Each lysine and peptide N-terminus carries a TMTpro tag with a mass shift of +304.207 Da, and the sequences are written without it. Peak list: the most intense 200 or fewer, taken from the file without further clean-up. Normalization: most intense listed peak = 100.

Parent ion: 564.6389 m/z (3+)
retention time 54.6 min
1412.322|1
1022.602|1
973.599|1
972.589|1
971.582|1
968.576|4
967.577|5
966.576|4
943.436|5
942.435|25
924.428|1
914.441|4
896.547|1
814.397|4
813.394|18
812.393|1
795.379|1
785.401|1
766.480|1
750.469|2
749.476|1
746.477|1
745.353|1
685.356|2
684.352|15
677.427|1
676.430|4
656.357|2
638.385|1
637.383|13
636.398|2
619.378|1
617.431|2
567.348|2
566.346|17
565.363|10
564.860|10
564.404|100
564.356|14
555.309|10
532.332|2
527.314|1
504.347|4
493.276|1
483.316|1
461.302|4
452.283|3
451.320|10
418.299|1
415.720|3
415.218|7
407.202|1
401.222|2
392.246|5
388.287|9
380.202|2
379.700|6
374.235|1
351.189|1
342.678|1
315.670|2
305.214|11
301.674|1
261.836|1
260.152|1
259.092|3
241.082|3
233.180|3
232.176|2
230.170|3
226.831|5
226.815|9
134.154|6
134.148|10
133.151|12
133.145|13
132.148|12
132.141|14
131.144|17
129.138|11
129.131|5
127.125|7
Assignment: SYEEELAKD (high)
PTMs: only the fixed ones
Formula: C62[13C]14H120N12[15N]4O26
Theoretical neutral mass: 1690.8911 Da
Error: +2.2 ppm
Bond coverage: 7 of 8
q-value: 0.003
Taxon: Escherichia coli
Precursor neutral mass: 1690.895 Da
Peak assignments: reporter ion at 127.125, reporter ion at 129.131, reporter ion at 129.138, reporter ion at 131.144, reporter ion at 132.141, reporter ion at 132.148, reporter ion at 133.145, reporter ion at 133.151, reporter ion at 134.148, reporter ion at 134.154, internal EE-H2O at 241.082, internal EE at 259.092, intact tag at 305.214, b1 at 392.246, internal AK at 504.347, a2 at 527.314, b2 at 555.309, y2 at 566.346, y2 M+1 at 567.348, internal LAK at 617.431, y3-H2O at 619.378, y3 at 637.383, y3 M+1 at 638.385, a3 at 656.357, b3 at 684.352, b3 M+1 at 685.356, internal ELAK at 746.477, y4 at 750.469, a4 at 785.401, b4-H2O at 795.379, b4 at 813.394, b4 M+1 at 814.397, a5 at 914.441, b5-H2O at 924.428, b5 at 942.435, b5 M+1 at 943.436

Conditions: The peptides result from digestion with trypsin. Analysis was carried out on Orbitrap Fusion Lumos.